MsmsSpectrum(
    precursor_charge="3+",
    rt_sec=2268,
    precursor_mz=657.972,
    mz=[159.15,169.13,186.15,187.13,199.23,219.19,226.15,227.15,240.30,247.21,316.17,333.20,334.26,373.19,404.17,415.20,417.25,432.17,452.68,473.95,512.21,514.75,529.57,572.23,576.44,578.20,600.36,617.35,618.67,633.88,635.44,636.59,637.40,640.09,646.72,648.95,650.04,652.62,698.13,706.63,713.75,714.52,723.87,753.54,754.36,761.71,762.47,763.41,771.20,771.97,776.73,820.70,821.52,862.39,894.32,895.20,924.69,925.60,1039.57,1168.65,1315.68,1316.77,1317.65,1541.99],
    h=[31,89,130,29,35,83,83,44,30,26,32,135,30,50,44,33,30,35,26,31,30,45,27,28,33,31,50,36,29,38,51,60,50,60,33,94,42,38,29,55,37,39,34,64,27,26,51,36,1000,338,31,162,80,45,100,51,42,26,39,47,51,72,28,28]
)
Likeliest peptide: GQM(ox)VPQFEDW(diox)AFANRK
How sure: 90%
Other possibilities: none
Mods: oxidation on M3 and dioxidation on W10 | Chemical formula: C87H126N24O27S | Intensity explained: 45% | Cleavages seen: 9 of 15 | Source protein: peptidylprolyl isomerase (Ccel_3089, B8I055) | Residues: 272-287 | Measured neutral mass: 1970.894 Da | Residues whose order the peaks leave open: G1-Q2, P5-Q6, D9-W10, F12-A13, N14-K16
Peak assignments: 417.25 [y3] | 635.44 [y5] | 1039.57 [y8] | 1168.65 [y9] | 1315.68 [y10] | 771.20 [y12^2] | 820.70 [y13^2] | 894.32 [y14^2] | 186.15 [b2] | 333.20 [b3] | 432.17 [b4] | 633.88 [b10^2] | 169.13 [b2-NH3] | 316.17 [b3-NH3] | 415.20 [b4-NH3]

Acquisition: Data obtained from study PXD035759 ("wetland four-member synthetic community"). Cell pellets lysed in SDS/DTT buffer at 60 °C, TCA/acetone precipitation, filter-aided sample preparation with Trypsin/LysC digestion; 2D-LC-MS/MS, label-free, on an Orbitrap instrument. Digested with trypsin. Mass spectrometer LTQ Orbitrap Elite, fragmentation HCD. Fragment m/z values are accurate only to about 0.5.